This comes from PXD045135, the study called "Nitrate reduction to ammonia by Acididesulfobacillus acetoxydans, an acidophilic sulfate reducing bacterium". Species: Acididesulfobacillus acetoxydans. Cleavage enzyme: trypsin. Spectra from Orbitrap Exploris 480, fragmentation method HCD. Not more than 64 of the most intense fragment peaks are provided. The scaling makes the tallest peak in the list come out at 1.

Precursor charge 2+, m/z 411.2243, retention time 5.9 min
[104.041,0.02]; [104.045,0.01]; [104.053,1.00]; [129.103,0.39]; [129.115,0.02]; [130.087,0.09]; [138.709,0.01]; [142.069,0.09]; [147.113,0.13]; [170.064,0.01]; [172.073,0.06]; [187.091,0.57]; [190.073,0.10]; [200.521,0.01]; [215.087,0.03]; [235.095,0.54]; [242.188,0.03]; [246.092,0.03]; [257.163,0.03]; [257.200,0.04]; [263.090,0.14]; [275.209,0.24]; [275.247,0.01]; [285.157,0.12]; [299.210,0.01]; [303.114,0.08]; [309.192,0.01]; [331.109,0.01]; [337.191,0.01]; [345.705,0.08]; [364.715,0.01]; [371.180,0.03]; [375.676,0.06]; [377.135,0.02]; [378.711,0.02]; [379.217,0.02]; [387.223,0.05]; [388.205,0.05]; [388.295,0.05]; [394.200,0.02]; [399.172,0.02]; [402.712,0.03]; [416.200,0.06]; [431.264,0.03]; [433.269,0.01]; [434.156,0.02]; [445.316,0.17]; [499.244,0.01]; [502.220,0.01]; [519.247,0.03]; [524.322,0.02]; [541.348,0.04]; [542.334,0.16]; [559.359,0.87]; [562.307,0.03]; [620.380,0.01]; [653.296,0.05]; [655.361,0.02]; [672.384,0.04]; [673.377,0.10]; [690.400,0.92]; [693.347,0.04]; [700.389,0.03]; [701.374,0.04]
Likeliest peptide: MMNGLKK
Assignment confidence: very strong
Formula: C34H64N10O9S2 | Monoisotopic mass: 820.4299 Da | Mass error: +5.0 ppm | Share of listed intensity explained: 77% | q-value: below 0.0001 | Observed mass: 820.434 Da | Residues the ladder does not order: none
Marked peaks: 147.113 = y1, 275.209 = y2, 388.295 = y3, 445.316 = y4, 559.359 = y5, 690.400 = y6, 345.705 = y6²⁺, 263.090 = b2, 377.135 = b3, 434.156 = b4, 129.103 = y1-H2O, 130.087 = y1-NH3, 257.200 = y2-H2O, 542.334 = y5-NH3, 673.377 = y6-NH3, 337.191 = y6-NH3²⁺, 235.095 = a2, 402.712 = precursor-NH3²⁺, 172.073 = int. NG, 242.188 = int. LK, 246.092 = int. MN, 285.157 = int. NGL, 299.210 = int. GLK, 303.114 = int. MNG, 416.200 = int. MNGL, 104.053 = immonium M